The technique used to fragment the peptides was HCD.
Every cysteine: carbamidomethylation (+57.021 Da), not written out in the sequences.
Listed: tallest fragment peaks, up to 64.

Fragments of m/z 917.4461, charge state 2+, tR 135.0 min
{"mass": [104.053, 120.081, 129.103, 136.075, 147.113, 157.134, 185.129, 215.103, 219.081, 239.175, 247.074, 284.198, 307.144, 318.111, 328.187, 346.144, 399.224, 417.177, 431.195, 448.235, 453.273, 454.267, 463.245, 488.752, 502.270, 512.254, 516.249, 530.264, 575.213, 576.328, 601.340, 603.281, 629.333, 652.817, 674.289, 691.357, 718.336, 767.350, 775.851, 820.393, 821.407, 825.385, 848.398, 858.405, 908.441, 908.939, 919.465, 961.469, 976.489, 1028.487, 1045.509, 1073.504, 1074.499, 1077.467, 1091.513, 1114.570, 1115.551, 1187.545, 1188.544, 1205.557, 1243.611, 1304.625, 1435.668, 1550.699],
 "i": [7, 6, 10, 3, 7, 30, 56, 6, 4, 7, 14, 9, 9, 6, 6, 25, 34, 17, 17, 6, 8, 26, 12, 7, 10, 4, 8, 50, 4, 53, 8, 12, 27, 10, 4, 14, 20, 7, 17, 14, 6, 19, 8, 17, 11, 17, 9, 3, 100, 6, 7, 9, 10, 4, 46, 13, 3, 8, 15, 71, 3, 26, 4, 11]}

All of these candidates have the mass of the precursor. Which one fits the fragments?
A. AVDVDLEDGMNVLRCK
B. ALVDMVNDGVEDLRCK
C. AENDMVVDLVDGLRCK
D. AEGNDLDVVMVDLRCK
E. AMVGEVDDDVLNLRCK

B - ALVDMVNDGVEDLRCK.

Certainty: 0.99
Annotated peaks: 147.113 y1, 307.144 y2, 463.245 y3, 576.328 y4, 691.357 y5, 820.393 y6, 919.465 y7, 976.489 y8, 488.752 y8++, 1091.513 y9, 1205.557 y10, 603.281 y10++, 1304.625 y11, 652.817 y11++, 1435.668 y12, 718.336 y12++, 1550.699 y13, 775.851 y13++, 825.385 y14++, 185.129 b2, 284.198 b3, 399.224 b4, 530.264 b5, 629.333 b6, 858.405 b8, 129.103 y1-H2O, 1073.504 y9-H2O, 1074.499 y9-NH3, 1187.545 y10-H2O, 512.254 b5-H2O, 157.134 a2, 502.270 a5, 601.340 a6, 908.441 precursor-H2O++, 908.939 precursor-NH3++, 215.103 internal VD, 219.081 internal DM-CO, 247.074 internal DM, 328.187 internal LVD, 346.144 internal VDM, 104.053 M immonium